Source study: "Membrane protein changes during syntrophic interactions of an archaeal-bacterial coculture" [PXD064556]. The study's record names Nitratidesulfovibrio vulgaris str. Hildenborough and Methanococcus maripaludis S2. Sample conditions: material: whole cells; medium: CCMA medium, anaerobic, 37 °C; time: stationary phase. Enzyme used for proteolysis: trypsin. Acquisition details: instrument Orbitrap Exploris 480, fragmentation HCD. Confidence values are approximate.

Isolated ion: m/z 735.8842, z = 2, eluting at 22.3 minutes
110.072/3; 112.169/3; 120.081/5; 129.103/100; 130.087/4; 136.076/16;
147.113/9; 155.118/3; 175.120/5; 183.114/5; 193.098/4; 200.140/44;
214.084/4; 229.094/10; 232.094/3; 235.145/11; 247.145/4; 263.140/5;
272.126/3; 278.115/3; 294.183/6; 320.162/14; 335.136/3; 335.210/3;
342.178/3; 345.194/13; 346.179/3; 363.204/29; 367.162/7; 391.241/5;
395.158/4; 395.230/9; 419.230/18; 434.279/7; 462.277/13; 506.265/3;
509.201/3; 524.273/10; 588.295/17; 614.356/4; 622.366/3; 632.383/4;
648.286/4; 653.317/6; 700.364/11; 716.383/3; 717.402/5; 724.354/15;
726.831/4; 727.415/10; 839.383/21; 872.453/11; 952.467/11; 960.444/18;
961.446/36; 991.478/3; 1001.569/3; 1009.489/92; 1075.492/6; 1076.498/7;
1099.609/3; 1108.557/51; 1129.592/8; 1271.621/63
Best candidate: AKYVGLDAEETFK
Estimated probability: 0.99
Mods: none; Chemical formula: C67H103N15O22; Theoretical neutral mass: 1469.7402 Da; Precursor error: +9.3 ppm; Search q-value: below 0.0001; Measured neutral mass: 1469.754 Da; Order not shown by the fragments: none
Annotated peaks:
m/z 129.103: y1-H2O
m/z 1009.489: y9
m/z 1271.621: y11
m/z 1108.557: y10
m/z 200.140: b2
m/z 363.204: b3
m/z 839.383: y7
m/z 136.076: Imm-Y
m/z 724.354: y6
m/z 320.162: internal YVG
m/z 462.277: b4
m/z 345.194: b3-H2O
m/z 952.467: y8
m/z 700.364: y12++
m/z 235.145: internal YV-CO
m/z 524.273: y4
m/z 395.230: y3
m/z 147.113: y1
m/z 434.279: a4
m/z 294.183: y2
m/z 653.317: y5
m/z 120.081: Imm-F
m/z 183.114: b2-NH3
m/z 263.140: internal YV
m/z 130.087: y1-NH3
m/z 632.383: b6
m/z 991.478: y9-H2O
m/z 346.179: b3-NH3
m/z 506.265: y4-H2O
m/z 335.210: a3